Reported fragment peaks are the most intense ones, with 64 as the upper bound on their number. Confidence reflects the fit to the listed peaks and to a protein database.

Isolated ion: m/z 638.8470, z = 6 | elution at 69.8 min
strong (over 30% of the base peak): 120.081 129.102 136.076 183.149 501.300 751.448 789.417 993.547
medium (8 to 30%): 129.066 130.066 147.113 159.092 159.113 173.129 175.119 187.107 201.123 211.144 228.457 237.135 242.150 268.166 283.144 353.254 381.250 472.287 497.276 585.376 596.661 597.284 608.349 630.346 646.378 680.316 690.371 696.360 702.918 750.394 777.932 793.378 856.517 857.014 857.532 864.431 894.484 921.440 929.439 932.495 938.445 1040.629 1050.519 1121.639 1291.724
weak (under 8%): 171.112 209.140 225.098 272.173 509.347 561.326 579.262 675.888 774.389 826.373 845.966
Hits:
  WSHSVTQAGVQWHNLGSLQPLPLGLKPSSHLSLPR	fairly confident
PTMs: none; Chemical formula: C174H271N51O47; Mass error: -0.0 ppm; Bond coverage: 13 of 34; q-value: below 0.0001; From protein: Isoform 2 of Ribonuclease P protein subunit p30 (RPP30, P78346-2); Location: 266-300; Species: Homo sapiens; Measured neutral mass: 3827.038 Da
Identified fragments: 159.092 -> Imm-W, 175.119 -> y1, 268.166 -> internal PLG, 272.173 -> y2, 381.250 -> internal LPLG, 472.287 -> y4, 497.276 -> y9(2+), 501.300 -> y14(3+), 509.347 -> internal PLGLK, 561.326 -> y10(2+), 579.262 -> b5-H2O, 585.376 -> y5, 597.284 -> b5, 646.378 -> y12(2+), 680.316 -> b6-H2O, 702.918 -> y13(2+), 751.448 -> y14(2+), 826.373 -> b7, 856.517 -> y16(2+), 857.014 -> y16(2+) iso1, 929.439 -> b17-H2O(2+), 938.445 -> b17(2+), 993.547 -> y9, 1050.519 -> b19-NH3(2+), 1121.639 -> y10

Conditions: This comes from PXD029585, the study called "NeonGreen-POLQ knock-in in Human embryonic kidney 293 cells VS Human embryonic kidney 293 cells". Derived from Homo sapiens. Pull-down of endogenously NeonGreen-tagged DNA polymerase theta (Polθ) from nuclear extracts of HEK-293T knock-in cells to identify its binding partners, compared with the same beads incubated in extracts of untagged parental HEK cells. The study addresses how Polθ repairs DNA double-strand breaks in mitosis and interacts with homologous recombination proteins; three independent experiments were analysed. The sample: strain: HEK-293T; material: nuclear extract; extract: mNeonGreen-Trap immunoprecipitation. The digest was prepared with trypsin. Acquired on Orbitrap Exploris 480 with HCD.